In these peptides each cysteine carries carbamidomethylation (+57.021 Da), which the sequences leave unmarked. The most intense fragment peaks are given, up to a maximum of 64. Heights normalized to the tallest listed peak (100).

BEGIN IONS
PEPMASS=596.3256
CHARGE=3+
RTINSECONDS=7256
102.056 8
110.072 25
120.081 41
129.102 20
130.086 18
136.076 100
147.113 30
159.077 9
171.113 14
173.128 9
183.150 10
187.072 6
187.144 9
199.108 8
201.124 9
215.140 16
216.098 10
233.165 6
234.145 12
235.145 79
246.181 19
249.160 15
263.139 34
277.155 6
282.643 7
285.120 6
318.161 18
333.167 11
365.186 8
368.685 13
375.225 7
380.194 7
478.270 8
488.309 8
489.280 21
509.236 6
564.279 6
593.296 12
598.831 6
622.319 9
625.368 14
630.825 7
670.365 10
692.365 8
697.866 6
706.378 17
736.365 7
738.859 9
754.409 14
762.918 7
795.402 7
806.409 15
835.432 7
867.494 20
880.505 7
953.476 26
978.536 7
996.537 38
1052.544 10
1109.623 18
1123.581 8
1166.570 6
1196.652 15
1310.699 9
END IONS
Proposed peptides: {"VYLTNSLELEHIEVK": "99%"}
PTMs: none
Calculated monoisotopic mass: 1785.9513 Da
Precursor error: +2.1 ppm
Explained intensity: 63%
Backbone bonds with an ion: 13 of 14
Residues whose order the peaks leave open: V1-Y2
Peak labels:
m/z 102.056: E immonium
m/z 110.072: H immonium
m/z 129.102: y1-H2O
m/z 130.086: y1-NH3
m/z 136.076: Y immonium
m/z 147.113: y1
m/z 173.128: int(SL-CO)
m/z 187.144: int(LT-CO)
m/z 201.124: int(SL)
m/z 215.140: int(LT)
m/z 216.098: int(TN)
m/z 235.145: a2
m/z 246.181: y2
m/z 249.160: int(YL-CO)
m/z 263.139: b2
m/z 277.155: int(YL)
m/z 375.225: y3
m/z 380.194: int(LEH)
m/z 488.309: y4
m/z 509.236: int(ELEH)
m/z 598.831: y10(2+)
m/z 625.368: y5
m/z 697.866: b12-H2O(2+)
m/z 706.378: y12(2+)
m/z 754.409: y6
m/z 762.918: y13(2+)
m/z 867.494: y7
m/z 978.536: y8-H2O
m/z 996.537: y8
m/z 1109.623: y9
m/z 1196.652: y10
m/z 1310.699: y11

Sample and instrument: The material is from Homo sapiens. Conditions of this sample: material: stimulated saliva; extract: LysC and trypsin digest; method: nano-LC C18 reversed phase, Q Exactive HF, top12 DDA HCD. Spectra were acquired by HCD fragmentation.